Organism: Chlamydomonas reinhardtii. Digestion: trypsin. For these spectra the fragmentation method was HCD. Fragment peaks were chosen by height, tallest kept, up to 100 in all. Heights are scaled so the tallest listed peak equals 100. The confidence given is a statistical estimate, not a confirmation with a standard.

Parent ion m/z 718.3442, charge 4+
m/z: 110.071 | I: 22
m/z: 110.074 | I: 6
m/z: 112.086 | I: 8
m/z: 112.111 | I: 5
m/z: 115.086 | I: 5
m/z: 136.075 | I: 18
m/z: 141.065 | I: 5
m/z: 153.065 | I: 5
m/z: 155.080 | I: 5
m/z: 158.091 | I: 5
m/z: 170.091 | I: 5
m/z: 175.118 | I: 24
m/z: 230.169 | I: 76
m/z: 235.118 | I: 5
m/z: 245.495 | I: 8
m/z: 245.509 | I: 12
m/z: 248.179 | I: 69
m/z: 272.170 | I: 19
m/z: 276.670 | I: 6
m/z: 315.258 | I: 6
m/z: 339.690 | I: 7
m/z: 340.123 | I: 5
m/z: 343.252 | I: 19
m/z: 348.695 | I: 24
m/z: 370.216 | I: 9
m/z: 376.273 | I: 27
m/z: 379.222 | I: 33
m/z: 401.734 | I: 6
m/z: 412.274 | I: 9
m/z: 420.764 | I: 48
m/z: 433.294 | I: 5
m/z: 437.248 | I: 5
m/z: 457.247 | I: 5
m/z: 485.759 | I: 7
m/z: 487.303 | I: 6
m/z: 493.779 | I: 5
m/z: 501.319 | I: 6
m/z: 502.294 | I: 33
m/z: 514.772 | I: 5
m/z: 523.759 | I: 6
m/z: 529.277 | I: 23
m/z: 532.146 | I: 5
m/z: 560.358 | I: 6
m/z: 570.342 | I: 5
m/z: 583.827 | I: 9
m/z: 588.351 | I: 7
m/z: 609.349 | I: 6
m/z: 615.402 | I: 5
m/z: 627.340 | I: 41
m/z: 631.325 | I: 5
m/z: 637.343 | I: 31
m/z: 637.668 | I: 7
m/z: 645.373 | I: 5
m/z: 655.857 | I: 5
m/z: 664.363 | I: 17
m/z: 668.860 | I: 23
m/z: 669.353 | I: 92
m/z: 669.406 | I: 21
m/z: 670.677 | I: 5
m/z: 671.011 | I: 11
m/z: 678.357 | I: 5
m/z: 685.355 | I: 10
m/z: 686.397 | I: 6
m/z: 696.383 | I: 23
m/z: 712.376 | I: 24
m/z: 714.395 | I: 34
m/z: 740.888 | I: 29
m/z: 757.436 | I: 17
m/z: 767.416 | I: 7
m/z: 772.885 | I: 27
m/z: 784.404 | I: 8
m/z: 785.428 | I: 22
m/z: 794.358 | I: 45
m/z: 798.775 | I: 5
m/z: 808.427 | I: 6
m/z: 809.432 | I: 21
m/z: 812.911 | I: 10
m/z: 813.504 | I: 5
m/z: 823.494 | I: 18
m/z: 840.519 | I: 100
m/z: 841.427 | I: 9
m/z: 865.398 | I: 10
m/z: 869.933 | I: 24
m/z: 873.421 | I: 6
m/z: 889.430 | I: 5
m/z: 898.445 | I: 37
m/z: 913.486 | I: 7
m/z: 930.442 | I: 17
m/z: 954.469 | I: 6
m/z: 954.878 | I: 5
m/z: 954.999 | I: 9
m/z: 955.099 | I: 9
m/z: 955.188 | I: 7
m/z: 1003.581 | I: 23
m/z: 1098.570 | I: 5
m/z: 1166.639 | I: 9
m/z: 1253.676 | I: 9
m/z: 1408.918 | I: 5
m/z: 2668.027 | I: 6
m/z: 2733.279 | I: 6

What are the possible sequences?
[TMT6plex]-ISGTGS[Phospho]AQGGGGSGSM[Oxidation]SYYPGGK[TMT6plex]PR
Probability: 0.85
Close rivals: [TMT6plex]-ISGT[Phospho]GSAQGGGGSGSM[Oxidation]SYYPGGK[TMT6plex]PR - 0.10

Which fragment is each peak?
- 175.118: y1
- 272.170: y2
- 840.519: y6
- 420.764: y6^2+
- 1003.581: y7
- 502.294: y7^2+
- 1166.639: y8
- 583.827: y8^2+
- 1253.676: y9
- 627.340: y9^2+
- 772.885: y12^2+
- 873.421: y15^2+
- 930.442: y17^2+
- 343.252: b1
- 487.303: b3
- 588.351: b4
- 645.373: b5
- 158.091: y1-NH3
- 823.494: y6-NH3
- 493.779: y7-NH3^2+
- 740.888: y12-CH4SO^2+
- 841.427: y15-CH4SO^2+
- 898.445: y17-CH4SO^2+
- 412.274: b2-H2O
- 570.342: b4-H2O
- 714.395: b6-H3PO4
- 794.358: b6-H2O
- 785.428: b7-H3PO4
- 865.398: b7-H2O
- 913.486: b8-H3PO4
- 315.258: a1
- 560.358: a4
- 112.086: imm(R-NH3)
- 136.075: imm(Y)
- 230.169: whole tag

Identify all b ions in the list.
b1, b3, b4 and b5.

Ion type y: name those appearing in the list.
y1, y2, y6, y7, y8, y9, y12, y15 and y17.